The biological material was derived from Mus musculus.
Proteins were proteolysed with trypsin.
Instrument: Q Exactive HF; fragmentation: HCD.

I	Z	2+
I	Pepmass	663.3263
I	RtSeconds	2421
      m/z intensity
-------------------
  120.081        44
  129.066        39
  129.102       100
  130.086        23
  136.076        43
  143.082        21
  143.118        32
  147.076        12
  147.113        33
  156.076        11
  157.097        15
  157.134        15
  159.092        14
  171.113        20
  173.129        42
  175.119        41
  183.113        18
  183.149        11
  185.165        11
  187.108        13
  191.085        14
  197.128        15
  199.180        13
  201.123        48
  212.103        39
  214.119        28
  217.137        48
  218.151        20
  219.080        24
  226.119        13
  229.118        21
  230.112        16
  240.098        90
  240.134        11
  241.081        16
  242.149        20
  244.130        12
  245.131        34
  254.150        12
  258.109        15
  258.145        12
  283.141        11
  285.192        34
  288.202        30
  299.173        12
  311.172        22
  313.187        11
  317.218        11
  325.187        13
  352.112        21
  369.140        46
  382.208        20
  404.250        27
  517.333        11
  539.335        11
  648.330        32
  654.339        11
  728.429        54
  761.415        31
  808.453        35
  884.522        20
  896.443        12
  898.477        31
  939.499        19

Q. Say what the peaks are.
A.
- y1 +K, 147.113
- y2 +A, 218.151
- y3 +V, 317.218
- y4 +S, 404.250
- y5 +L, 517.333
- y8 +GSF, 808.453
- y9 +M, 939.499
- b2 +EQ, 258.109
- y1-H2O, 129.102
- y1-NH3, 130.086
- y2-NH3, 201.123
- b2-H2O, 240.098
- b2-NH3, 241.081
- b3-H2O, 369.140
- a2, 230.112
- SVA-H2O internal, 240.134
- SVA internal, 258.145
- immonium F, 120.081

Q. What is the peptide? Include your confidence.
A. EQEMGSFLSVAK (prob. 0.99)

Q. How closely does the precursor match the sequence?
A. Error in ppm: +3.6 (calculated m/z 663.3239).

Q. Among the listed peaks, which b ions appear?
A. b2.

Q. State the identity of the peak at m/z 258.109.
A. m/z 258.109 is labelled b2, which refers to the first 2 residues (EQ), charge 1+.